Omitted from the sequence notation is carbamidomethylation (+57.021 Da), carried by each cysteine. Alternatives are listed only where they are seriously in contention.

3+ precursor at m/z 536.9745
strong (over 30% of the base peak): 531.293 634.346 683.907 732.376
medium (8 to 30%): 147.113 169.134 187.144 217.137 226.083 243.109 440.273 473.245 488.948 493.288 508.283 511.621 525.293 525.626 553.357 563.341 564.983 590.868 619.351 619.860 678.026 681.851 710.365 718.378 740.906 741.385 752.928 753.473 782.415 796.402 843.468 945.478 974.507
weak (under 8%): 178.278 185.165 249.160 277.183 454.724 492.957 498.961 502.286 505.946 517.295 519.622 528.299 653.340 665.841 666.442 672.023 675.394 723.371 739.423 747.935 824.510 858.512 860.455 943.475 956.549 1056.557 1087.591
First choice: NQWSRIASLLHRK (very strong, 99%)
Modified residues: none; Elemental formula: C71H117N25O18; Error: +0.5 ppm; Explained intensity: 35%; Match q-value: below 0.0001; Measured neutral mass: 1607.902 Da; Order taken from the database: S4-I6, H11-R12
Peak identities:
147.113  y1
226.083  b2-NH3
243.109  b2
277.183  y4++
440.273  y3
498.961  y12+++
531.293  parent-NH3+++
553.357  y4
590.868  y10++
666.442  y5
675.394  y11-NH3++
683.907  y11++
739.423  y12-NH3++
747.935  y12++
753.473  y6
824.510  y7
943.475  b8
1056.557  b9

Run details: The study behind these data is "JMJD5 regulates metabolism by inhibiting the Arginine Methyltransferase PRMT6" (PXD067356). The study's record names Homo sapiens and Mus musculus. Experimental condition: genotype: JMJD5 catalytically dead mutant. For digestion, trypsin was used. The fragmentation method was HCD, and the measurements were made on Orbitrap Fusion Lumos.